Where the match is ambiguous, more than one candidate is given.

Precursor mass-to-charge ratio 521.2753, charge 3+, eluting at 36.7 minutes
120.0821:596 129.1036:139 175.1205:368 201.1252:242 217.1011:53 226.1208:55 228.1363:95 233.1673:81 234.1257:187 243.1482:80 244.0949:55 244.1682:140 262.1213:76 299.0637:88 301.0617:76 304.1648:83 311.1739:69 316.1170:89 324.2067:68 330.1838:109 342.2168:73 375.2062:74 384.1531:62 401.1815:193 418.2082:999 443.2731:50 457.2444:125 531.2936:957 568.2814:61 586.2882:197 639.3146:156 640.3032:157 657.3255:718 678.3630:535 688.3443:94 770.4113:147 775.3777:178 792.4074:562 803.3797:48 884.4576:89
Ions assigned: {"y1 +R": 175.1205, "y2 +E": 304.1648, "y3 +N": 418.2082, "y4 +I": 531.2936, "y5 +F": 678.3630, "y6 +N": 792.4074, "b2 +KN": 243.1482, "b3 +V": 342.2168, "b4 +D": 457.2444, "b5 +E": 586.2882, "b6 +A": 657.3255, "b7 +I": 770.4113, "b8 +N": 884.4576, "y3-NH3": 401.1815, "y6-NH3": 775.3777, "b2-NH3": 226.1208, "b3-H2O": 324.2067, "b5-H2O": 568.2814, "b6-H2O": 639.3146, "b6-NH3": 640.3032, "internal IN": 228.1363, "internal NF-CO": 234.1257, "internal NE": 244.0949, "internal NF": 262.1213, "internal DEA": 316.1170, "internal INF": 375.2062, "Imm-F": 120.0821}
Top hit: KNVDEAINFINER
Confidence: high
Molecular formula: C67H108N20O23
Calculated mass: 1560.7896 Da
Precursor mass error: +9.2 ppm
Intensity explained: 85%
Organism: Homo sapiens
Measured neutral mass: 1560.804 Da
Residues whose order the peaks leave open: K1-N2

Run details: Sample species: Homo sapiens. Fragmentation mode: HCD.